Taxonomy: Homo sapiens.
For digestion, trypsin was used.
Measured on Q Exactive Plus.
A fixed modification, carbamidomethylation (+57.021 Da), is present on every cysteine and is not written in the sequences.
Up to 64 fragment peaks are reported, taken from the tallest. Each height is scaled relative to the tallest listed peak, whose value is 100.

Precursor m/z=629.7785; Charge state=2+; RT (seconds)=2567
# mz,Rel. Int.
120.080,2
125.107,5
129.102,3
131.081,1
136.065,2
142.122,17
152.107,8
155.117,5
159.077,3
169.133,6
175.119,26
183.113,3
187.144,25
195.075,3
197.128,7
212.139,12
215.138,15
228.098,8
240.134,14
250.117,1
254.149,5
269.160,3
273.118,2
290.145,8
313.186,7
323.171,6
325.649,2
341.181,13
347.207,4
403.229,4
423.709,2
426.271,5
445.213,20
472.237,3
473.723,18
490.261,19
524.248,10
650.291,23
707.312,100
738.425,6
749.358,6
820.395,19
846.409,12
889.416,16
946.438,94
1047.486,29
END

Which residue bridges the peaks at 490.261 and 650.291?
The gap is 160.030, which matches cysteine (C) with carbamidomethylation, residue mass 160.031.

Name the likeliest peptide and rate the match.
LTGS[Phospho]LGCSIDR
Confidence in the match: 99%
Runners-up: none in contention

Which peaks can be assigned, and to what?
{"131.081": "int(TG-CO)", "159.077": "int(TG)", "175.119": "y1", "187.144": "a2", "197.128": "b2-H2O", "215.138": "b2", "254.149": "b3-H2O", "273.118": "y2-NH3", "290.145": "y2", "325.649": "y5++", "341.181": "b4-H3PO4", "403.229": "y3", "445.213": "y8-H3PO4++", "473.723": "y9-H3PO4++", "490.261": "y4", "524.248": "y10-H3PO4++", "650.291": "y5", "707.312": "y6", "820.395": "y7", "889.416": "y8-H3PO4", "946.438": "y9-H3PO4", "1047.486": "y10-H3PO4"}